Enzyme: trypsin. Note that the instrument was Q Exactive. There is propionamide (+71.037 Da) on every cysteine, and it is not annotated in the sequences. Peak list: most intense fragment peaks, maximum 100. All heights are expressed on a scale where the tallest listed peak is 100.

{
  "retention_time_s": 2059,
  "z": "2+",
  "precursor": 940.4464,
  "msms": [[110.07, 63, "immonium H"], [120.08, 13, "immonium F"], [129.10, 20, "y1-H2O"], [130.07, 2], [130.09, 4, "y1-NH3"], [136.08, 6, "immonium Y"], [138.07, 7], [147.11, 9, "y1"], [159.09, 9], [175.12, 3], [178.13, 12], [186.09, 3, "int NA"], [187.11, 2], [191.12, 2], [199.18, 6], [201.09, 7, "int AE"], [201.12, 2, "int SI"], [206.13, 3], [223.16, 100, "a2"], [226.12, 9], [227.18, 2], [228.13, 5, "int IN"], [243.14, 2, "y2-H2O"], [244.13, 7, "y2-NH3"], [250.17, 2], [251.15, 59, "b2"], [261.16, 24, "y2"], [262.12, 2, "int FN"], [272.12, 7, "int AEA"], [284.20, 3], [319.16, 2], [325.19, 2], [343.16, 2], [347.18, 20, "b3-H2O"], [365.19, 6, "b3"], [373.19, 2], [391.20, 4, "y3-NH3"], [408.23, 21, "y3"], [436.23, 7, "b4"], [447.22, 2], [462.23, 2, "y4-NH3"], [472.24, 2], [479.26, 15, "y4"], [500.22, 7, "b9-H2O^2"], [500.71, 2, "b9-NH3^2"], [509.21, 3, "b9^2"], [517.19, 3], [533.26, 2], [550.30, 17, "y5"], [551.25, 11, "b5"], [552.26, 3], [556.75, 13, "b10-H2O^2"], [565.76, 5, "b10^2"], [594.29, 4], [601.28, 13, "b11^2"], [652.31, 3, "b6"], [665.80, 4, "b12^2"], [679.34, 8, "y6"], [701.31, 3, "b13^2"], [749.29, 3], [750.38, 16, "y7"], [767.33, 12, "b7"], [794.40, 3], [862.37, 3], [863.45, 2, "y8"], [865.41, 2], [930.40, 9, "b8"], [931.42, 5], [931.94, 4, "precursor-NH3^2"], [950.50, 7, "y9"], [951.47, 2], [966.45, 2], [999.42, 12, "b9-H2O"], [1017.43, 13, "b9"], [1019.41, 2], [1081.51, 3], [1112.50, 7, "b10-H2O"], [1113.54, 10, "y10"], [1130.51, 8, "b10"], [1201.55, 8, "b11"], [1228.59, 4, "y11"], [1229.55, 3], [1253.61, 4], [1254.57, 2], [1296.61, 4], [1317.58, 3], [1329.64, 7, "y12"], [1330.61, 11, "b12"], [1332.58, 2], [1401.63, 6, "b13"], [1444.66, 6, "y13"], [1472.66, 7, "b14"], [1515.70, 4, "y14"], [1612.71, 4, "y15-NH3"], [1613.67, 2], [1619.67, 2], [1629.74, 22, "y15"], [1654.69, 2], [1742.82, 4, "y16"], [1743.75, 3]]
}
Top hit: HINADTDYSIAEAAFNK
Estimated probability: 99%
Competing matches: none found
Mods: none | Share of listed intensity explained: 83% | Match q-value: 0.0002 | Order taken from the database: none
Likely also present: IIGATESQDTASIFQDGK (2+, m/z 940.97): b2 227.18, b3 284.20, y3 319.16, y4 447.22, y5 594.29, y10 1081.51, y12 1296.61